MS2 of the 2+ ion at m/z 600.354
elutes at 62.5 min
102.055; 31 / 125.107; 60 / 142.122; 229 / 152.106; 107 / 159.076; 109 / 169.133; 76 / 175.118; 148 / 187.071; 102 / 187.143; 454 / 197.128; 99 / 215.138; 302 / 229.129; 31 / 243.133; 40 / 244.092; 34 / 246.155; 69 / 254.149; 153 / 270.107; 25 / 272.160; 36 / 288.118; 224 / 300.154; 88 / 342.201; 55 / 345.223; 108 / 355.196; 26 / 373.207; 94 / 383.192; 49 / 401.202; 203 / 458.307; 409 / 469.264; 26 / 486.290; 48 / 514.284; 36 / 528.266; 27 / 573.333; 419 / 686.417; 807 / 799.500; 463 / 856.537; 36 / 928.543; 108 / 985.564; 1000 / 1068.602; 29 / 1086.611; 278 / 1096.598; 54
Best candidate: LTGEILDIVAR
Chance of being right: 99%
Molecular formula: C53H94N14O17
Monoisotopic mass: 1198.6921 Da
Explained intensity: 90%
Measured neutral mass: 1198.693 Da
Order not fixed by the main ion series: none
Peak assignments:
985.564: y_9
686.417: y_6
799.500: y_7
187.143: a_2
573.333: y_5
458.307: y_4
215.138: b_2
1086.611: y_10
288.118: int TGE
401.202: b_4
254.149: b_3-H2O
175.118: y_1
159.076: int TG
928.543: y_8
345.223: y_3
187.071: int GE
197.128: b_2-H2O
373.207: a_4
300.154: int GEI
246.155: y_2
342.201: int ILD
383.192: b_4-H2O
486.290: a_5
243.133: int EI
272.160: b_3
514.284: b_5
229.129: y_2-NH3
102.055: imm(E)
1068.602: y_10-H2O
270.107: int TGE-H2O

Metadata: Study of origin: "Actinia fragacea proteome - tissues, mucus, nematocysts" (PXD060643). Source species: Actinia fragacea. The sample: material: nematocysts; extract: SDT buffer protein extract, trypsin digest. Digest: trypsin. The instrument was Q Exactive HF.